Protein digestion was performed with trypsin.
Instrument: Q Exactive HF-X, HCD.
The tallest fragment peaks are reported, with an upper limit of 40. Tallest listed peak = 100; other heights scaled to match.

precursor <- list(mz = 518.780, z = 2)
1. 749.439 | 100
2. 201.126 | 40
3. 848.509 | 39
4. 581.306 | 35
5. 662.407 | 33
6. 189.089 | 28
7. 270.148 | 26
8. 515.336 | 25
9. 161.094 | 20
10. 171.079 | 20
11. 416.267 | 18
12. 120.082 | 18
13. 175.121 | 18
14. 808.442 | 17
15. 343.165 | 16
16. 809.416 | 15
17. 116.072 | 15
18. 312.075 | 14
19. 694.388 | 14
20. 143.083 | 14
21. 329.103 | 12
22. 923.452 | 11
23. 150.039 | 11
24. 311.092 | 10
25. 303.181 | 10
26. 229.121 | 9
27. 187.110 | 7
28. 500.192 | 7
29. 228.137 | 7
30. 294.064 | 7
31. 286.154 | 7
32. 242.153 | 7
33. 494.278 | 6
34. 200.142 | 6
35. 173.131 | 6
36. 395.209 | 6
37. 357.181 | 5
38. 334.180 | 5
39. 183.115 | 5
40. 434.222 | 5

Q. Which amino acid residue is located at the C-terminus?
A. Arginine, R.

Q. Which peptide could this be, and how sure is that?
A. DINLSVYGR [0.99]

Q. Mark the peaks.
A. 201.126: a2, 581.306: y5, 175.121: y1, 808.442: y7, 343.165: b3, 229.121: b2, 494.278: y4, 395.209: y3
Probably mixed in: STVSFVLQR/2 at m/z 518.80, with 189.089: b2, 303.181: y2, 416.267: y3, 515.336: y4, 662.407: y5, 749.439: y6, 848.509: y7